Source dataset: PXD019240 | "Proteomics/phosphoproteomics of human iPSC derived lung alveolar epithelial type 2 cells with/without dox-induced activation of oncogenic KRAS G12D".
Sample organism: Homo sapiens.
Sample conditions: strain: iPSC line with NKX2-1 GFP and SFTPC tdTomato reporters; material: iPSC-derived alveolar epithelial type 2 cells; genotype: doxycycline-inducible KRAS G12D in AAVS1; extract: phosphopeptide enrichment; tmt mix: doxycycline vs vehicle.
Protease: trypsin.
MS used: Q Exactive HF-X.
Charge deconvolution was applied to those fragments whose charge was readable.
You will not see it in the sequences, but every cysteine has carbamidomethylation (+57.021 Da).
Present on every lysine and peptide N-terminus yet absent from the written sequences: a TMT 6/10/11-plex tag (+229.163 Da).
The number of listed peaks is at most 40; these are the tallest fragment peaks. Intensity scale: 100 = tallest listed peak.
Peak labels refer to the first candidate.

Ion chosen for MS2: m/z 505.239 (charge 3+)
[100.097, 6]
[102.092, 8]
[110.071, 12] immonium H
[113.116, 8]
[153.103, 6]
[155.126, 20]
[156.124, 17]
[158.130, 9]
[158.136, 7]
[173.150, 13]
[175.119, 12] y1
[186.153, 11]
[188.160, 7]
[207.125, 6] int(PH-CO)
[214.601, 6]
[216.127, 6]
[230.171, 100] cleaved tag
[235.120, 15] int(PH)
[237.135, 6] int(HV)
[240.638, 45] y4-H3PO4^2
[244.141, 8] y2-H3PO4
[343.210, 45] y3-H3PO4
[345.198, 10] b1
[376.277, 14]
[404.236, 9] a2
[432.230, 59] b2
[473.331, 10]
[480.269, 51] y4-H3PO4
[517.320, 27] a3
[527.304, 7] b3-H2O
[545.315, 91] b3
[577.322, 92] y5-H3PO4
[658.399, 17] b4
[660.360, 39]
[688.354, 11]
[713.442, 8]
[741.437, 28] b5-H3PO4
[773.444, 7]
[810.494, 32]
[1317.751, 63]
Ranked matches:
- DSLIT(+79.97)PHVS(+79.97)R	0.99
Mods: phosphorylation on T5 and phosphorylation on S9; Calculated monoisotopic mass: 1512.6942 Da; Intensity explained: 68%